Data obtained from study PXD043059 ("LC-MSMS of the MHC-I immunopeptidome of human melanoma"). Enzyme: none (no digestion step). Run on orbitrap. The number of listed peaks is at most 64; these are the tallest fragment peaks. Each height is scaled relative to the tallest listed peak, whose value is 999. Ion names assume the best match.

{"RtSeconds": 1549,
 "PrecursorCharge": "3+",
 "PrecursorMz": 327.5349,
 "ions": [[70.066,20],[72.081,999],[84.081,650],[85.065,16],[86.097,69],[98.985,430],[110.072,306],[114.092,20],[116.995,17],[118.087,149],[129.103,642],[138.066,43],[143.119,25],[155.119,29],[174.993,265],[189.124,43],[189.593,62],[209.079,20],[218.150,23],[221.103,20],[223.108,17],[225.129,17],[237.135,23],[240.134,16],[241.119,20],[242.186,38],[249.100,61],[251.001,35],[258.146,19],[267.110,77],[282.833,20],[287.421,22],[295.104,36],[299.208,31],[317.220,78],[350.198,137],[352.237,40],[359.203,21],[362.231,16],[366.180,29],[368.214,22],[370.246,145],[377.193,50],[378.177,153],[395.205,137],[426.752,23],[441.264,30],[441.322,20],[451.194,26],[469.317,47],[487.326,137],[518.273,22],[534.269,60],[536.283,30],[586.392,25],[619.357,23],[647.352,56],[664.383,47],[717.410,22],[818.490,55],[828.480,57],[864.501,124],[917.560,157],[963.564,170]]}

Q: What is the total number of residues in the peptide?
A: Its length is 9 residues.

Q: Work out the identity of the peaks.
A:
118.087 → y1 +V
189.124 → y2 +A
317.220 → y3 +K
487.326 → y5 +GL
586.392 → y6 +V
362.231 → y7 2+ +H
426.752 → y8 2+ +E
258.146 → b2 +KE
395.205 → b3 +H
664.383 → b6 +VGL
299.208 → y3-H2O
240.134 → b2-H2O
241.119 → b2-NH3
377.193 → b3-H2O
378.177 → b3-NH3
189.593 → b3-NH3 2+
534.269 → b5-NH3
647.352 → b6-NH3
366.180 → internal EHV
370.246 → internal GLKA
72.081 → immonium V
84.081 → immonium K-NH3
86.097 → immonium L/I
110.072 → immonium H

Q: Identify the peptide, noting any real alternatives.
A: KEHVGLKAV [0.99]

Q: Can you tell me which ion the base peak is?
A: Assignment for m/z 72.081: immonium V, i.e. the immonium ion of valine.

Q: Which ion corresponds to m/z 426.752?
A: That's y8 2+ at m/z 426.752, in other words the last 8 residues (EHVGLKAV), charge 2+.